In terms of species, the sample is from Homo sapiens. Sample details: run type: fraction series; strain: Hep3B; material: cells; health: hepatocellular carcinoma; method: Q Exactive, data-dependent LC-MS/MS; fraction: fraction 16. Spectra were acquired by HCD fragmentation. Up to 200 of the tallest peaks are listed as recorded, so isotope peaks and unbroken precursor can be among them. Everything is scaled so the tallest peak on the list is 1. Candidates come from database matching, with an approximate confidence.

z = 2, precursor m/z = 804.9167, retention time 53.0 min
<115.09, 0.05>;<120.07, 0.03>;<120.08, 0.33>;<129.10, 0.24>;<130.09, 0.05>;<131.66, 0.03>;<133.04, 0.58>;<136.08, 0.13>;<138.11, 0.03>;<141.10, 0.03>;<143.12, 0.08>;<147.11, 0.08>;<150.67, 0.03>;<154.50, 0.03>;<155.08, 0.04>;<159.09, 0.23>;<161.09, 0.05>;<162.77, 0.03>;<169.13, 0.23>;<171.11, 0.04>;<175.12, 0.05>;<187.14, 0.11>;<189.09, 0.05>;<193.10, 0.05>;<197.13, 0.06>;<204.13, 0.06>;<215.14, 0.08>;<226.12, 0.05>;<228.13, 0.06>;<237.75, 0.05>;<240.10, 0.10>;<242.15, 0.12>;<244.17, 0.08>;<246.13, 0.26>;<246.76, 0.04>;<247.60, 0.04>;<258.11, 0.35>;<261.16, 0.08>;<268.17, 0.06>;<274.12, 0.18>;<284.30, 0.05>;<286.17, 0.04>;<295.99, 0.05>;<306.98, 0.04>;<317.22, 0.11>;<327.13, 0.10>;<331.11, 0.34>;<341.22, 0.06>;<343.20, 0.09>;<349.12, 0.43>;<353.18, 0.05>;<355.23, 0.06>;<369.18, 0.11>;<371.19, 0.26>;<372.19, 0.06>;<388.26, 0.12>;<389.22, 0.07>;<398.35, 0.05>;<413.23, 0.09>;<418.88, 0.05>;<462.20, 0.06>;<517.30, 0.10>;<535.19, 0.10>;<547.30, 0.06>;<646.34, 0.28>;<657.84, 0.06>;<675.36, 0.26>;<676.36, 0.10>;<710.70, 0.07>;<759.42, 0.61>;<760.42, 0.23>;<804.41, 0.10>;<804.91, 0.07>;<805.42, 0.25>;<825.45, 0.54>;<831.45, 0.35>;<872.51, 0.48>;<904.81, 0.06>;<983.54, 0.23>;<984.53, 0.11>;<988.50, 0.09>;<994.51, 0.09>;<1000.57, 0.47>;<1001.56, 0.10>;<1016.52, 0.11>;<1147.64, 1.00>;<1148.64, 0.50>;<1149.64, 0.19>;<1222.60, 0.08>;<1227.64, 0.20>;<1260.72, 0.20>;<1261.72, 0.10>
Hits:
1. TSC(cam)IFQLLQ(deam)EAGIK (0.99)
Elemental formula: C71H117N17O23S
Precursor error: -2.5 ppm
Cleavages seen: 11 of 13
Protein: Bifunctional phosphoribosylaminoimidazole carboxylase/phosphoribosylaminoimidazole succinocarboxamide synthetase (PAICS, P22234)
Position in protein: 61-74
Taxon: Homo sapiens
Order not shown by the fragments: T1-S2, G12-I13
Ions assigned: 147.11 -> y1, 317.22 -> y3, 388.26 -> y4, 517.30 -> y5, 646.34 -> y6, 759.42 -> y7, 872.51 -> y8, 1000.57 -> y9, 1147.64 -> y10, 1260.72 -> y11, 189.09 -> b2, 349.12 -> b3, 462.20 -> b4, 129.10 -> y1-H2O, 130.09 -> y1-NH3, 983.54 -> y9-NH3, 331.11 -> b3-H2O, 161.09 -> a2, 143.12 -> internal GI-CO, 171.11 -> internal GI, 240.10 -> internal EAG-H2O, 242.15 -> internal QL, 246.13 -> internal C(cam)I-CO, 258.11 -> internal EAG, 261.16 -> internal IF, 274.12 -> internal C(cam)I, 355.23 -> internal QLL, 371.19 -> internal EAGI, 389.22 -> internal IFQ, 120.08 -> imm. F, 133.04 -> imm. C(cam), 372.19 -> internal EAGI 13C, 984.53 -> y9-NH3 13C, 1148.64 -> y10 13C, 1149.64 -> y10 13C2, 1261.72 -> y11 13C